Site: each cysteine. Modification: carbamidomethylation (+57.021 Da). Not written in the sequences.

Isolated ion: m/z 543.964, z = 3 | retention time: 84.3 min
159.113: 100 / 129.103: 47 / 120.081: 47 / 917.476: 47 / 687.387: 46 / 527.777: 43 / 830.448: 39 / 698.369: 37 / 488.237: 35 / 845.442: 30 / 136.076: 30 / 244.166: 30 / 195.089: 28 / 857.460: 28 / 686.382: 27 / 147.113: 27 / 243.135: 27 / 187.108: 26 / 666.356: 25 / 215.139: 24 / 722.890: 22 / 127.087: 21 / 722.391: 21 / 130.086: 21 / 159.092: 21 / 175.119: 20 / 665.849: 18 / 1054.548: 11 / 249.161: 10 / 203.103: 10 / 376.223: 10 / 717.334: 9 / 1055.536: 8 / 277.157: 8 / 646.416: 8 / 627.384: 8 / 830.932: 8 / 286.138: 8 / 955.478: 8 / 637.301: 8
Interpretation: SVIYIHGGGWALASAK (strong, 90%)
Monoisotopic mass: 1628.8675 Da | Intensity explained: 47% | Observed mass: 1628.870 Da
What each peak is:
  129.103 y1-H2O
  130.086 y1-NH3
  136.076 imm. Y
  147.113 y1
  159.092 imm. W
  159.113 a2
  187.108 b2
  376.223 y4
  527.777 y11²⁺
  665.849 y13²⁺
  666.356 y13²⁺ M+1
  722.391 y14²⁺
  722.890 y14²⁺ M+1
  917.476 y10
  1054.548 y11

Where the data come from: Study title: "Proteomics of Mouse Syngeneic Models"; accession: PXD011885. Species: Mus musculus. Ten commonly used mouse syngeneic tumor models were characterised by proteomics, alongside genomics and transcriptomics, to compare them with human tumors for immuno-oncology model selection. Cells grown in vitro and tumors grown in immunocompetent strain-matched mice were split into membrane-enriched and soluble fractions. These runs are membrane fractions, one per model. Recorded for this sample: strain: RENCA; tumor type: renal cancer; extract: membrane-enriched fraction. Proteins were subjected to digestion with trypsin. Which instrument and fragmentation? Q Exactive and HCD.